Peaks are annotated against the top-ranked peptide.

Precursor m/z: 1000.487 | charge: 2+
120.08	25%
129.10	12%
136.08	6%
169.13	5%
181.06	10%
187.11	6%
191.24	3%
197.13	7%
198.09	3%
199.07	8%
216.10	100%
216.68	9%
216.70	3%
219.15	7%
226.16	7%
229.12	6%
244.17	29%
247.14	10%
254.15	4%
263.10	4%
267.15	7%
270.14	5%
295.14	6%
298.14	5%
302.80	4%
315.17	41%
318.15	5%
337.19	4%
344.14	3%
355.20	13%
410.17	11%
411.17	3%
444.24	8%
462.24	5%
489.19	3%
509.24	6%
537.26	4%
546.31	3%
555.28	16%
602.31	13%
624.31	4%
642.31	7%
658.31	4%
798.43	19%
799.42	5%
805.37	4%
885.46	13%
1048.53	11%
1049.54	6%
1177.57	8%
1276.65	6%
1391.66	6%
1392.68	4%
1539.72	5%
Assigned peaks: y2 +PK (244.17), y4 +AE (444.24), y6 +GT (602.31), y8 +PV (798.43), y9 +S (885.46), y10 +Y (1048.53), y11 +E (1177.57), y12 +V (1276.65), y13 +D (1391.66), b2 +SQ (216.10), b3 +V (315.17), b4 +F (462.24), y1-H2O (129.10), y2-H2O (226.16), y3-H2O (355.20), b2-H2O (198.09), b2-NH3 (199.07), b3-NH3 (298.14), internal PV-CO (169.13), internal PV (197.13), internal VF-CO (219.15), internal VE (229.12), internal VF (247.14), internal PVG (254.15), internal FD (263.10), internal FF-CO (267.15), internal FF (295.14), internal DVE (344.14), internal FFD (410.17), internal VFFD (509.24), internal PVGTAE (555.28), imm F (120.08), imm Y (136.08)
Candidate: SQVFFDVEYSPVGTAEPK
Confidence: confident, 99%
Mods: none
Calculated mass: 1998.9575 Da
Share of listed intensity explained: 81%
Bond coverage: 12 of 17
Observed mass: 1998.959 Da
Residues whose order the peaks leave open: S1-Q2, P11-V12, G13-T14, A15-E16, P17-K18

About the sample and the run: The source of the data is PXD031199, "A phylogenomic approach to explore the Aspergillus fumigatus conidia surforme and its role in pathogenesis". The sample: material: conidial surface peptides (trypsin shaving); medium: potato dextrose agar. Enzyme: trypsin. The mass spectrometer was Q Exactive HF.